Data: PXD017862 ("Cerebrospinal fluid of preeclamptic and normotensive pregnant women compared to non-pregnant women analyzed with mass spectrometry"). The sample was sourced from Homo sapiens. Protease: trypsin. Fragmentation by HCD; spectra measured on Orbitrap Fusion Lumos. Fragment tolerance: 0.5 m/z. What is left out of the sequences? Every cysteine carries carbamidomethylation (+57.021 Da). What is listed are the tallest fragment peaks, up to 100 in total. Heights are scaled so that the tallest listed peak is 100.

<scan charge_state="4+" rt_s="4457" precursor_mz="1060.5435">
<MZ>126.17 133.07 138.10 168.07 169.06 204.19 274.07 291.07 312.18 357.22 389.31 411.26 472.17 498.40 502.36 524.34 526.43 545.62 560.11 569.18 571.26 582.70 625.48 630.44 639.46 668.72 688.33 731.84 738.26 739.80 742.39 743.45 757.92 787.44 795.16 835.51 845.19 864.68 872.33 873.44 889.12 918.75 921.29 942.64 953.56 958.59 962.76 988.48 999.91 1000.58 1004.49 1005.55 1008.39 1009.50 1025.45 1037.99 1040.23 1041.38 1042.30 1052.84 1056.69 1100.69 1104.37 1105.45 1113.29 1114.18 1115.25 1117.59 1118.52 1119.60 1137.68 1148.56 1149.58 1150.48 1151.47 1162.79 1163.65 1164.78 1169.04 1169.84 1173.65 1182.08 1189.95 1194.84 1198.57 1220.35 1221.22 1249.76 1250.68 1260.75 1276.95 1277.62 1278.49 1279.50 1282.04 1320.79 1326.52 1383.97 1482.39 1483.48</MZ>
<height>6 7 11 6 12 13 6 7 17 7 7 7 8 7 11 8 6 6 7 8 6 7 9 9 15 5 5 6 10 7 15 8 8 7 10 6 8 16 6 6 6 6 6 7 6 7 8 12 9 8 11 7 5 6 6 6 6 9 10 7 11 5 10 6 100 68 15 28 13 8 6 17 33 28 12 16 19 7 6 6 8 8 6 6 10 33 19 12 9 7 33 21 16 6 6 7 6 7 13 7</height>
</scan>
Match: GPDGELHANLLCPVDVLDVPEGTLPDKQSTEQAIQLLEK (0.99)
Formula: C184H300N48O64S | Precursor mass error: +0.8 ppm | Intensity explained: 37% | Backbone bonds with an ion: 16 of 38 | Taxon: Homo sapiens | Precursor neutral mass: 4238.145 Da
Ions assigned: 502.36 (y4), 569.18 (b6), 630.44 (y5), 639.46 (b12++), 795.16 (b15++), 864.68 (y15++), 942.64 (y8), 958.59 (b18++), 988.48 (y27+++ or b28-H2O+++), 1004.49 (b10), 1005.55 (b10 iso1), 1056.69 (b20++), 1113.29 (y20++), 1117.59 (b11), 1118.52 (b11 iso1), 1149.58 (b22++), 1162.79 (y21++), 1220.35 (y22++), 1276.95 (y23++), 1277.62 (b12), 1278.49 (b12 iso1), 1383.97 (y25++)